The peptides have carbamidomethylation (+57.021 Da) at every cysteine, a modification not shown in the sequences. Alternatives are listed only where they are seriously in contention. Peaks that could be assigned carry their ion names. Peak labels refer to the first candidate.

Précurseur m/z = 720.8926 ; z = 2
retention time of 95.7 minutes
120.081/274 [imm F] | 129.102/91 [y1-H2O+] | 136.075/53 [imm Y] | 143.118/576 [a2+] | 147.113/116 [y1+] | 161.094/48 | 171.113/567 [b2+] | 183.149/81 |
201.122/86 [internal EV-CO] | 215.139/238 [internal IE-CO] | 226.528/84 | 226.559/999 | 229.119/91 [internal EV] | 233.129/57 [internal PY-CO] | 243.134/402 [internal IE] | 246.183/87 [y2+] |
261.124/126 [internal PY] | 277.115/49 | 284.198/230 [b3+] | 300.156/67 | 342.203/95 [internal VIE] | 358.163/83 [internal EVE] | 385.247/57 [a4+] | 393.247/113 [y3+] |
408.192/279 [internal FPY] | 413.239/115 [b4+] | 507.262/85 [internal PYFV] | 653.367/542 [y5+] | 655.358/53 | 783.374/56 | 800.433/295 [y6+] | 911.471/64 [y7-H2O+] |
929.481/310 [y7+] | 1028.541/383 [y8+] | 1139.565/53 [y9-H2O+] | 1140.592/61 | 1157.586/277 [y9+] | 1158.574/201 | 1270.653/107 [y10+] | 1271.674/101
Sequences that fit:
* AVIEVEFPYFVK | confident, 99%
Mods: none; Monoisotopic mass: 1439.7701 Da; Mass error: +0.4 ppm; Intensity explained: 76%; Protein's organism: Fervidobacterium changbaicum; Precursor neutral mass: 1439.771 Da

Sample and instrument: Taxonomy: Fervidobacterium changbaicum. The sample: strain: CBS-1; genome: CP026721. Cleaved with trypsin. Spectra from Orbitrap Exploris 480.